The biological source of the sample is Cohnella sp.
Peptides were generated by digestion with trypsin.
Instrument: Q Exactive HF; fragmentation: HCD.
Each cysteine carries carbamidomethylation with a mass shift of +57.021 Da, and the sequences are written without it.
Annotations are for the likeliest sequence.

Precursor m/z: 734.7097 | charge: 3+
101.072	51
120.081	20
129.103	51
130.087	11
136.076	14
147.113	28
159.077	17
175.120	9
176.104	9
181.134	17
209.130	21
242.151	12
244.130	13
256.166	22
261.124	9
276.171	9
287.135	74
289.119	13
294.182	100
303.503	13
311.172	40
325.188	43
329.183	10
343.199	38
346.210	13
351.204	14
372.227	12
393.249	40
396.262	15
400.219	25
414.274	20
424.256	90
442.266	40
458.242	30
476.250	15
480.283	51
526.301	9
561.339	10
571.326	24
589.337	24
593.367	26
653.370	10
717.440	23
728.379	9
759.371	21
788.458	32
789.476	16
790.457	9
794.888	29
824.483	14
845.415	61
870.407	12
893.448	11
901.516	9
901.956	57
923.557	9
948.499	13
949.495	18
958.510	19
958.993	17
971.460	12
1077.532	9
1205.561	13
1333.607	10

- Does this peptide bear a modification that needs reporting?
  No, nothing to report.

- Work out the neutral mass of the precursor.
  2201.107 Da, which is the difference m/z − 1.00728 multiplied by 3.

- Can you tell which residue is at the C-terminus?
  Lysine, i.e. K.

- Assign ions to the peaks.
  imm. Q at 101.072 | imm. F at 120.081 | y_1-H2O at 129.103 | y_1-NH3 at 130.087 | y_1 at 147.113 | b_2 at 159.077 | int TAA at 244.130 | int AAL at 256.166 | b_3 at 287.135 | y_3-NH3 at 329.183 | y_3 at 346.210 | a_4 at 372.227 | b_4 at 400.219 | int LQSF at 476.250 | y_14(2+) at 759.371 | y_15(2+) at 794.888 | y_16(2+) at 845.415 | y_8 at 870.407 | y_17-NH3(2+) at 893.448 | y_17(2+) at 901.956 | y_18-H2O(2+) at 949.495 | y_9 at 971.460 | y_11 at 1205.561 | y_12 at 1333.607

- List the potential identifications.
  TGQILTAALQSFTHGTNDAQK
ID confidence: 99%

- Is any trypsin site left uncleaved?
  No.

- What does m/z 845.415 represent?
  m/z 845.415: y_16(2+), the last 16 residues (TAALQSFTHGTNDAQK), charge 2+.